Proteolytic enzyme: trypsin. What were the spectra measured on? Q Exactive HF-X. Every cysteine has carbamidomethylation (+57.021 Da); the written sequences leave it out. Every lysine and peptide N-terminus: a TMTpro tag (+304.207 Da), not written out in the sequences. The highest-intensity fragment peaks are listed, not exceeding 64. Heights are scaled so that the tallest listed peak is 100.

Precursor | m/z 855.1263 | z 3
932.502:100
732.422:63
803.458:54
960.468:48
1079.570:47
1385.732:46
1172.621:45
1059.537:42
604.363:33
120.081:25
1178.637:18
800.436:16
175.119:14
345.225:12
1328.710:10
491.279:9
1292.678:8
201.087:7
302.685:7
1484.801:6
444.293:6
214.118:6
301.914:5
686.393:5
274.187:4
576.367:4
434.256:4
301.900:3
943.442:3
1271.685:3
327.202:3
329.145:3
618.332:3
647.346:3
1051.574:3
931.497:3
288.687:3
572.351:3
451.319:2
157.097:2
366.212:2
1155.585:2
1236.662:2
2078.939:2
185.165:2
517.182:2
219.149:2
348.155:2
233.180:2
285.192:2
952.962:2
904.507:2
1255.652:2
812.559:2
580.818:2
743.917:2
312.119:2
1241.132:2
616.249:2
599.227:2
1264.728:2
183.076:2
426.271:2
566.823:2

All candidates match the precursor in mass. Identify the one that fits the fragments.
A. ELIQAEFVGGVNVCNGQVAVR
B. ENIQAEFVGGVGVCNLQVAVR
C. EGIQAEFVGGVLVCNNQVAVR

It is C, EGIQAEFVGGVLVCNNQVAVR.

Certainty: confident
Fragment matches: 932.502 b6, 732.422 b4, 803.458 b5, 960.468 y8, 1079.570 b7, 1385.732 y13, 1172.621 y10, 1059.537 y9, 604.363 b3, 120.081 immonium F, 1178.637 b8, 800.436 y7, 175.119 y1, 345.225 y3, 1328.710 y12, 491.279 b2, 1292.678 b10, 201.087 internal AE, 1484.801 y14, 444.293 y4, 214.118 internal VGG, 686.393 y6, 274.187 y2, 576.367 a3, 434.256 b1, 943.442 y8-NH3, 1271.685 y11, 327.202 internal GGVL, 329.145 internal QAE, 1051.574 a7, 572.351 y5, 157.097 internal VG, 1155.585 y10-NH3, 517.182 internal CNNQ, 348.155 internal AEF, 904.507 a6, 183.076 internal AE-H2O